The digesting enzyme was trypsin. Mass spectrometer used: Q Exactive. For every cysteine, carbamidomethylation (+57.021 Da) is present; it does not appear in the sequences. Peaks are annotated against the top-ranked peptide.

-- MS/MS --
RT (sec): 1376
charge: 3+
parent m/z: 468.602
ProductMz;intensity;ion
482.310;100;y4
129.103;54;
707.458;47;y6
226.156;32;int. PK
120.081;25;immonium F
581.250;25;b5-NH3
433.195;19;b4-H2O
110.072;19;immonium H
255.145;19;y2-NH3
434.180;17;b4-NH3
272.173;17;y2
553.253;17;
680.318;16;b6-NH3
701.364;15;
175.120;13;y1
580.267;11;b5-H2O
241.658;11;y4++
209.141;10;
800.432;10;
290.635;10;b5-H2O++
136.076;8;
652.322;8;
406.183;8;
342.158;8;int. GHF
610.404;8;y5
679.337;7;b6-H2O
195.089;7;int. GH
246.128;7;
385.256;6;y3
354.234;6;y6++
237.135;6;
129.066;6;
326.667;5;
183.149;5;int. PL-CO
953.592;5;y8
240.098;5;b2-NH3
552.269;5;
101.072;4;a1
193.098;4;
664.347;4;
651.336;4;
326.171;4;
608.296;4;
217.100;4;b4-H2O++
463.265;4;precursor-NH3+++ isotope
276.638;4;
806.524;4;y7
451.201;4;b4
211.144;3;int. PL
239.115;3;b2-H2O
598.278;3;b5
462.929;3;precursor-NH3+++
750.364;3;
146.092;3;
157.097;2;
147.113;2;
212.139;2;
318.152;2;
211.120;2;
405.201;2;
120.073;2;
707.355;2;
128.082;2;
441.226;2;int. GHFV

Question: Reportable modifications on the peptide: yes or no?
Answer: No.

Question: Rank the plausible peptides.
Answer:
1. QQGHFVPKPLPR (prob. 99%)

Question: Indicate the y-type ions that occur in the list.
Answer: y1, y2, y3, y4, y5, y6, y7 and y8.

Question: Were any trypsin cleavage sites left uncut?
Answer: No missed sites.